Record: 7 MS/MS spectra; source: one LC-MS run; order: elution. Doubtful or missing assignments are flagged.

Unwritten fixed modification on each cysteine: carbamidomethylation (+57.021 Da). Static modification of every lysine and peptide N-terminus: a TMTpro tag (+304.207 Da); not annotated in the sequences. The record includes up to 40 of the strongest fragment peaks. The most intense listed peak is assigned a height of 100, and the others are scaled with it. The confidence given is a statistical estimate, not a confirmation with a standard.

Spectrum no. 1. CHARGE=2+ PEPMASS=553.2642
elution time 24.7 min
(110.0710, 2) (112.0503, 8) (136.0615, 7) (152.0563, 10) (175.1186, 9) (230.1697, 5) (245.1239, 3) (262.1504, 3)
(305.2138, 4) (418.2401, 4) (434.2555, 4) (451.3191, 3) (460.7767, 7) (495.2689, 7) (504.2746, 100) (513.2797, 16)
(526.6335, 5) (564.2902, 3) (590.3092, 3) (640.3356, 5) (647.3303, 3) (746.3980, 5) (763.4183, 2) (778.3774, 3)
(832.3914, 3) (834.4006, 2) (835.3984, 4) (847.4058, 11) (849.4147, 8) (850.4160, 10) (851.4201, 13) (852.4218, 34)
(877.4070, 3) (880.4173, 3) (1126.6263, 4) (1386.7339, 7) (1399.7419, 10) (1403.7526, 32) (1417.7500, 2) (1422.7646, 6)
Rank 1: S[+79.9663]ESGVSR
Probability: 0.45
Lower-ranked matches: SES[+79.9663]GVSR (0.40)
Localization is not certain.
Species: Mus musculus
Neutral mass: 1104.514 Da
Peaks accounted for under the best match: 175.1186 [y1] | 245.1239 [y2-NH3] | 262.1504 [y2] | 305.2138 [tag ion] | 418.2401 [y4] | 504.2746 [prec-H3PO4 2+] | 590.3092 [b3-H3PO4] | 647.3303 [b4-H3PO4] | 746.3980 [b5-H3PO4]

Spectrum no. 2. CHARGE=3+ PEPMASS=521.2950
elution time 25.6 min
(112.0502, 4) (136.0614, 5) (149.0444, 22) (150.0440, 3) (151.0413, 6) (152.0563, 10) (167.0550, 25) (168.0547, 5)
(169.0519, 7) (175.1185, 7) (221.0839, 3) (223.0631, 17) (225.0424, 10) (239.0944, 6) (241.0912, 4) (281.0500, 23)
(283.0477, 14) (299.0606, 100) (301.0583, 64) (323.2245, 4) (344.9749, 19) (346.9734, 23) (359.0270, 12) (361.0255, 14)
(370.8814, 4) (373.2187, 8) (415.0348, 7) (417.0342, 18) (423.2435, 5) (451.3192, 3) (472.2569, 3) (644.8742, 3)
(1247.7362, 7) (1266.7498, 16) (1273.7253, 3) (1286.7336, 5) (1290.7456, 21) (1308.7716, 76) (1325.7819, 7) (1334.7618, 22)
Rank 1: RKS[+79.9663]EPTR
Probability: 0.40
Lower-ranked matches: none in contention
Neutral mass: 1560.863 Da
Peaks accounted for: 175.1185 [y1] | 373.2187 [y3] | 1286.7336 [b5]

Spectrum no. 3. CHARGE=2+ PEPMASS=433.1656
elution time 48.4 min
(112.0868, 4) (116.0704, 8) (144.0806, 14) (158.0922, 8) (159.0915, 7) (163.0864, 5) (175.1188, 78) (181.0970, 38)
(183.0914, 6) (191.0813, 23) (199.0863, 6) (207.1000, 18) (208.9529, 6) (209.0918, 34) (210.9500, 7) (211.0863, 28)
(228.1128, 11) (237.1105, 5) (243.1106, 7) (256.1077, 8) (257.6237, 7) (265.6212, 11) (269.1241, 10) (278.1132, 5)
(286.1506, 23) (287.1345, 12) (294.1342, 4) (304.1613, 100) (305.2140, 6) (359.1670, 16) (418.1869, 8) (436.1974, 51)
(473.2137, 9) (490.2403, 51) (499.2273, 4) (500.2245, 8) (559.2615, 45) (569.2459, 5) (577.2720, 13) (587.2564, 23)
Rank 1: not identified
Neutral mass: 864.317 Da

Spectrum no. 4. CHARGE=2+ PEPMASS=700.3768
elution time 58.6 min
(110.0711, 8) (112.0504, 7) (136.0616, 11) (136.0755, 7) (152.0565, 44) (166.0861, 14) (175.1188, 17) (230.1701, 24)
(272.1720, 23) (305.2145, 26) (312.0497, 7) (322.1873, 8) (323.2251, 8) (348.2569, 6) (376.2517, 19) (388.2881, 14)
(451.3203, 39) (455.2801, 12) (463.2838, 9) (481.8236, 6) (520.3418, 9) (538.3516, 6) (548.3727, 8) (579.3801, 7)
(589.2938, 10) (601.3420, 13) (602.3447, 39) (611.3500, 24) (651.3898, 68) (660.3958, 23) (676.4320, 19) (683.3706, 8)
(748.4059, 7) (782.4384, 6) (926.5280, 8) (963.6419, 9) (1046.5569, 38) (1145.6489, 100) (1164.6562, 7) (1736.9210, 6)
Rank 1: ASYGVS[+79.9663]K
Probability: 0.95
Lower-ranked matches: none in contention
Mods: phosphorylation on S6
Theoretical neutral mass: 1398.7405 Da
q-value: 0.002
Species: Mus musculus
Neutral mass: 1398.739 Da
Peaks accounted for: 136.0755 [imm. Y] | 305.2145 [tag ion] | 348.2569 [a1] | 376.2517 [b1] | 451.3203 [y1] | 463.2838 [b2] | 520.3418 [y2-H3PO4] | 651.3898 [prec-H3PO4 2+] | 676.4320 [y4-H3PO4] | 683.3706 [b4] | 782.4384 [b5] | 926.5280 [y6-H3PO4]

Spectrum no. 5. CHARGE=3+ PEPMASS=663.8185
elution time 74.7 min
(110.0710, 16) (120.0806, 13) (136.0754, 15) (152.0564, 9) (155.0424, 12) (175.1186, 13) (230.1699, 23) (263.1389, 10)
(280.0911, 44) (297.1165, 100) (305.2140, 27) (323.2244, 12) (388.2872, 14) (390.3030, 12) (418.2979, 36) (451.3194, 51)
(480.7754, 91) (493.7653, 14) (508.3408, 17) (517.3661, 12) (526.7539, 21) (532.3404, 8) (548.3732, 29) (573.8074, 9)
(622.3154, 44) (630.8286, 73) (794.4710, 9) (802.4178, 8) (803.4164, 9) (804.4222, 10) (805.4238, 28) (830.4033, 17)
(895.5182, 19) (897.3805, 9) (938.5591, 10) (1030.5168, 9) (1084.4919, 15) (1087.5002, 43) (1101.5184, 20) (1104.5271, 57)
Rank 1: not identified
Neutral mass: 1988.434 Da

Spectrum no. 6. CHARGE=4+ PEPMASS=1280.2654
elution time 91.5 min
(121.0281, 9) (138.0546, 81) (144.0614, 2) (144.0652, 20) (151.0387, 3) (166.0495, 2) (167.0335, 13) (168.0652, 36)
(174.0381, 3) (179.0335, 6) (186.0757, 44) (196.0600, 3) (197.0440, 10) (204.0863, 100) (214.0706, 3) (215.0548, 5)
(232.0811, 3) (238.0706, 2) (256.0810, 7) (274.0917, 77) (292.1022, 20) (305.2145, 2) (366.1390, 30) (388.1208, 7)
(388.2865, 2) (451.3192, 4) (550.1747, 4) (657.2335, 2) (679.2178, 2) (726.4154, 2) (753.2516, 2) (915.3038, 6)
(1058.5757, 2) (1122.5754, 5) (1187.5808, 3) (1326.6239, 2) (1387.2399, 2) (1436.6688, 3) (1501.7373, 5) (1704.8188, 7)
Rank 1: no reliable match
Neutral mass: 5117.032 Da

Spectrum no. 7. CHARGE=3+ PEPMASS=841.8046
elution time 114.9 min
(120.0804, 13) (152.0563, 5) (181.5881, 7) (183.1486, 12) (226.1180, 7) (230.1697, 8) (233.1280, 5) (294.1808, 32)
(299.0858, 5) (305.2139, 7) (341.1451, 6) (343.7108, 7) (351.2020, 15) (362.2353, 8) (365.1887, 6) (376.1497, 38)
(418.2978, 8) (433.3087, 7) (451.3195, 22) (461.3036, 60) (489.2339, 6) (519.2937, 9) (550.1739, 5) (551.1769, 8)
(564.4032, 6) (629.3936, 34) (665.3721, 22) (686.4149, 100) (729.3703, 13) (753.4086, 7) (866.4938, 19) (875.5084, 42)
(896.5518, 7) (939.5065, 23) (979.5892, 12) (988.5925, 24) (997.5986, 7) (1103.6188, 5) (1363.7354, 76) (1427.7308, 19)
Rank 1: no reliable match
Neutral mass: 2522.392 Da

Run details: Biological source: Mus musculus. Recorded for this sample: material: chondrocytes; extract: phosphopeptide enriched (Fe-NTA); fraction: 02. Protease: trypsin. The instrument was Orbitrap Fusion Lumos.